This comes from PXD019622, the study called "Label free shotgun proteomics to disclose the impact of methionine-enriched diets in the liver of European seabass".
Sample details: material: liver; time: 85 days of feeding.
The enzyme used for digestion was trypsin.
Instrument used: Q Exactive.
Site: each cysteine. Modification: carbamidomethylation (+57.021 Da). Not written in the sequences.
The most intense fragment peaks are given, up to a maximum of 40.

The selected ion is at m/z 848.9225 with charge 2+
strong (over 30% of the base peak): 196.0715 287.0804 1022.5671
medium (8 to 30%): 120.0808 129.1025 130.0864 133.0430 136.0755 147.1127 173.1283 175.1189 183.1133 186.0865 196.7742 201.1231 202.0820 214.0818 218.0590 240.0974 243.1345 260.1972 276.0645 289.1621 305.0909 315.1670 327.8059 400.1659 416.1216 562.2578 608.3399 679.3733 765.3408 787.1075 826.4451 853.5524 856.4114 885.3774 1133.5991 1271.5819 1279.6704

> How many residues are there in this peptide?
Residues: 15.

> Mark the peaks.
imm F 120.0808
y1-H2O 129.1025
y1-NH3 130.0864
imm C(cam) 133.0430
imm Y 136.0755
y1 147.1127
SI-CO internal 173.1283
SI-H2O internal 183.1133
AN internal 186.0865
SI internal 201.1231
b2 218.0590
IE internal 243.1345
y2 260.1972
b3-H2O 287.0804
b3 305.0909
b4-H2O 400.1659
y5 608.3399
y6 679.3733
y7 826.4451
y9 1022.5671
y10-NH3 1133.5991
y11 1279.6704

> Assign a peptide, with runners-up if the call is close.
GCSIEQPVFAANYIK
Est. probability: 99%
Other possibilities: none found

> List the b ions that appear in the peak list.
b2 and b3.

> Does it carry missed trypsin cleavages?
Zero missed sites.

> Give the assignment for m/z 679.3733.
m/z 679.3733 represents y6, namely the last 6 residues (AANYIK), charge 1+.

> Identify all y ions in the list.
y1, y2, y5, y6, y7, y9 and y11.